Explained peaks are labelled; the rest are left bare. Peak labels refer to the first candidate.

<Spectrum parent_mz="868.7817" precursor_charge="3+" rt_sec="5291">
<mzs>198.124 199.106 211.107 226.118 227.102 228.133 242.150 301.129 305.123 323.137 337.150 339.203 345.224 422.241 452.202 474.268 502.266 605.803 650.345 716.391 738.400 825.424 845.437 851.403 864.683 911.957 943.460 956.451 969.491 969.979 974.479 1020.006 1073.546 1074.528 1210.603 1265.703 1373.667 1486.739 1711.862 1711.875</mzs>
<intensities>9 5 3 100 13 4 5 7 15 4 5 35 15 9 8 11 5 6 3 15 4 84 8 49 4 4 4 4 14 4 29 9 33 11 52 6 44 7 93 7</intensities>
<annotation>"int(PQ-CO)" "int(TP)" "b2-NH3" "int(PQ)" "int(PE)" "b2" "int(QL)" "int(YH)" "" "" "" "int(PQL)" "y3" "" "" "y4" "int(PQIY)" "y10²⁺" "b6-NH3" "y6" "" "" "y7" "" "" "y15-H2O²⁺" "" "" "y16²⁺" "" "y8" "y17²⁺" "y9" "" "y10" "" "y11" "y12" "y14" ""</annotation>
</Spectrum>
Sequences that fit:
* LNPQLTPEPQIYHVEEIEEGLR [99%]
Mods: none
Chemical formula: C116H182N30O38
Order taken from the database: L1-N2, P3-L5, P7-E8, P9-Q10, I17-E18, G20-R22

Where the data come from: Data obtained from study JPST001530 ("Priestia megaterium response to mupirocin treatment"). Taxonomy: Priestia megaterium NBRC 15308 = ATCC 14581. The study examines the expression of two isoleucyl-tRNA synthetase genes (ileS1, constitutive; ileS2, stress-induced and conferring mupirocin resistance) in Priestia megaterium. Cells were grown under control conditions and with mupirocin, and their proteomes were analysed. Protease used: trypsin. Acquired on Q Exactive.